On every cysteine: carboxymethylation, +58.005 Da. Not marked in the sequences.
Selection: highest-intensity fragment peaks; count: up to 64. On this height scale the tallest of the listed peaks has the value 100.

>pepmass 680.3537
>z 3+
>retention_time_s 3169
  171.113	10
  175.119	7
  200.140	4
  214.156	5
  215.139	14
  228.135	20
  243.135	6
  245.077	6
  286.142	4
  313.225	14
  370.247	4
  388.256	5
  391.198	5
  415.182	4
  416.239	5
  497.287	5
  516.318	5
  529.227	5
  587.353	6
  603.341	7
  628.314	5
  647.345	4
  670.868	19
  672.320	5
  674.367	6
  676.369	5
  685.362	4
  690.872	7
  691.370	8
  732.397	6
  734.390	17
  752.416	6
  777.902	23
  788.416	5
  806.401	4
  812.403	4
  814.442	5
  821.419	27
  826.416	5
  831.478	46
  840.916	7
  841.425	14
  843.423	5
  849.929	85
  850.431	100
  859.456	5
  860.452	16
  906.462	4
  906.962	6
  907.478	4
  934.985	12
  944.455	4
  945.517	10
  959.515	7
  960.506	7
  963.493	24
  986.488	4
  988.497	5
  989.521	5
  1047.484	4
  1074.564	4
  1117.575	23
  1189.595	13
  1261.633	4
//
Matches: {"LGGLGSSSSSSLYGLSASRPR": "99%"}
Formula: C85H143N27O31
Calculated mass: 2038.0443 Da
Bond coverage: 10 of 20
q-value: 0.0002
Labelled peaks: {"y17++ 13C": 850.431, "y17++": 849.929, "y16++": 821.419, "y20++": 963.493, "y15++": 777.902, "b3": 228.135, "y14++": 734.390, "y17-NH3++": 841.425, "y19++": 934.985, "b2": 171.113, "y13++ 13C": 691.370, "y17-H2O++": 840.916, "y1": 175.119, "y13++": 690.872, "y18++ 13C": 906.962, "prec-H2O+++": 674.367, "y9-NH3": 989.521, "y4-H2O": 497.287, "y18++": 906.462, "y12++": 647.345, "a3": 200.140, "y16-H2O++": 812.403}

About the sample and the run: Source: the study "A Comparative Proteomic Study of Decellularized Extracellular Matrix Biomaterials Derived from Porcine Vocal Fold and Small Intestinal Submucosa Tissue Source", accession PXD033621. Species: Sus scrofa. Recorded for this sample: material: vocal fold; treatment: decellularized. The enzyme used for digestion was trypsin. Spectra were acquired on Orbitrap Fusion.